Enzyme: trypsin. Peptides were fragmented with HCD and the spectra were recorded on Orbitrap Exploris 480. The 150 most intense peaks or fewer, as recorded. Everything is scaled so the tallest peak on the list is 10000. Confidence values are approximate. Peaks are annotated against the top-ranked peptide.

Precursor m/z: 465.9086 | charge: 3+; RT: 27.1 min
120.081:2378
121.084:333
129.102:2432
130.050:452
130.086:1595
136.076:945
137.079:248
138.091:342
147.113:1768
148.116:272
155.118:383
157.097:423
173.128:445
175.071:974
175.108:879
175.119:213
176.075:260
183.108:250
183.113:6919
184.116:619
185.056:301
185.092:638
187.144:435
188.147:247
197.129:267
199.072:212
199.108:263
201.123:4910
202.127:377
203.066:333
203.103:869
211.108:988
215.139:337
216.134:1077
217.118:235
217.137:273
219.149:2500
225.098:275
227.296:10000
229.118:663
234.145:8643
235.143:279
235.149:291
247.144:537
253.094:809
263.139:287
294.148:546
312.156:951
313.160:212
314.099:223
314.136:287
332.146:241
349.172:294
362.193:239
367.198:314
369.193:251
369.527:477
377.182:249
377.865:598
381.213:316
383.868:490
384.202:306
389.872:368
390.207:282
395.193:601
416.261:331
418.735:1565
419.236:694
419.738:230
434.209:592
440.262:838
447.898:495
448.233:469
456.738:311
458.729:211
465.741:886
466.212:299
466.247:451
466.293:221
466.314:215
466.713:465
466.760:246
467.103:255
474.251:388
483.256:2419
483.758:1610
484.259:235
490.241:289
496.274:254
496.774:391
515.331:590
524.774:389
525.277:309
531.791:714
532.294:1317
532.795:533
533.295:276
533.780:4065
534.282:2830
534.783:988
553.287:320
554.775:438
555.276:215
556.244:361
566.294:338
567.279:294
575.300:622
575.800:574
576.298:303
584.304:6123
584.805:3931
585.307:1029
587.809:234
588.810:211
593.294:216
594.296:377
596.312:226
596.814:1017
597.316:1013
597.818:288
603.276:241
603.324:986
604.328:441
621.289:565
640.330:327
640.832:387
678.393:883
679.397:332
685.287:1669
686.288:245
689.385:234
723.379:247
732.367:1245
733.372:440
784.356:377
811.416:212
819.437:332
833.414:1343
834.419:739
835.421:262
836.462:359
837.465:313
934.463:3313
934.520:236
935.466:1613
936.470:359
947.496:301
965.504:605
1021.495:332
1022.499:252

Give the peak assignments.
120.081 imm(F), 121.084 imm(F) 13C, 129.102 y1-H2O+, 130.086 y1-NH3+, 147.113 y1+, 148.116 y1+ 13C, 175.071 DS-CO internal, 175.108 TT-CO internal, 176.075 DS-CO internal 13C, 185.056 DS-H2O internal, 185.092 TT-H2O internal, 201.123 a2+, 202.127 a2+ 13C, 203.066 DS internal, 203.103 TT internal, 211.108 b2-H2O+, 216.134 y2-H2O+, 217.118 y2-NH3+, 217.137 y2-H2O+ 13C, 229.118 b2+, 234.145 y2+, 235.149 y2+ 13C, 312.156 b3-H2O+, 313.160 b3-H2O+ 13C, 332.146 y3-NH3+, 349.172 y3+, 362.193 y6++, 389.872 y10+++, 390.207 y10+++ 13C, 418.735 y7++, 419.236 y7++ 13C, 419.738 y7++ 13C2, 474.251 y8-H2O++, 483.256 y8++, 483.758 y8++ 13C, 484.259 y8++ 13C2, 490.241 RFAD internal, 524.774 y9-H2O++, 525.277 y9-H2O++ 13C, 533.780 y9++, 534.282 y9++ 13C, 534.783 y9++ 13C2, 567.279 y5+, 575.300 y10-H2O++, 575.800 y10-H2O++ 13C, 576.298 y10-H2O++ 13C2, 584.304 y10++, 584.805 y10++ 13C, 585.307 y10++ 13C2, 723.379 y6+, 819.437 y7-NH3+, 836.462 y7+, 837.465 y7+ 13C, 947.496 y8-H2O+, 965.504 y8+

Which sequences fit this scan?
1) EVTTEIRFADSK [99%]